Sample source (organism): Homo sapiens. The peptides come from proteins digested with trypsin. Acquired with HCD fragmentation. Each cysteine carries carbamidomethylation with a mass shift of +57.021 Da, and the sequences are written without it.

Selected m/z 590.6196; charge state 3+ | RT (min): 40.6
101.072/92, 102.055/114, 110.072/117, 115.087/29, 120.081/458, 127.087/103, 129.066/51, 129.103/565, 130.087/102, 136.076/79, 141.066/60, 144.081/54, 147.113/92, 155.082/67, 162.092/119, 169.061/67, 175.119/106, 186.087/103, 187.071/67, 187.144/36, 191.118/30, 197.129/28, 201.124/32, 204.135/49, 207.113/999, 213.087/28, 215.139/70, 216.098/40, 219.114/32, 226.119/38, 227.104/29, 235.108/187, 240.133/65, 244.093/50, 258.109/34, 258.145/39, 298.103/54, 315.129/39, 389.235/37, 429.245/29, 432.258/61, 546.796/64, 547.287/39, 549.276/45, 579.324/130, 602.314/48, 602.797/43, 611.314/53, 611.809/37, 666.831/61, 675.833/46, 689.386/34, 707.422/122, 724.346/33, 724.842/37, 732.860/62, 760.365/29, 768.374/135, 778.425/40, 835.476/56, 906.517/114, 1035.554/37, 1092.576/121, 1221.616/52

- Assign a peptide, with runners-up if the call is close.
    SFANEEGEAQKFREK (high, 99%)

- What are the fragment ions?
  - 101.072: imm Q
- 102.055: imm E
- 120.081: imm F
- 129.103: y1-H2O
- 130.087: y1-NH3
- 147.113: y1
- 169.061: int(EG-H2O)
- 186.087: int(AN)
- 187.071: int(EG)
- 191.118: int(FA-CO)
- 207.113: a2
- 216.098: int(NE-CO)
- 219.114: int(FA)
- 235.108: b2
- 244.093: int(NE)
- 258.109: int(GEA)
- 258.145: y2-H2O
- 315.129: int(ANE)
- 432.258: y3
- 546.796: y9++
- 579.324: y4
- 602.314: y10-H2O++
- 602.797: y10-NH3++
- 611.314: y10++
- 666.831: y11-H2O++
- 675.833: y11++
- 707.422: y5
- 724.346: y12-NH3++
- 724.842: y12-NH3++ 13C
- 732.860: y12++
- 768.374: y13++
- 835.476: y6
- 906.517: y7
- 1035.554: y8
- 1092.576: y9
- 1221.616: y10

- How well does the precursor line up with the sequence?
  Calculated m/z: 590.6200; error: -0.6 ppm.

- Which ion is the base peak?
  Peak m/z 207.113 -> a2: the first 2 residues (SF), charge 1+, minus CO.

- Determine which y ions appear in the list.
  y1, y3, y4, y5, y6, y7, y8, y9, y10, y11, y12 and y13.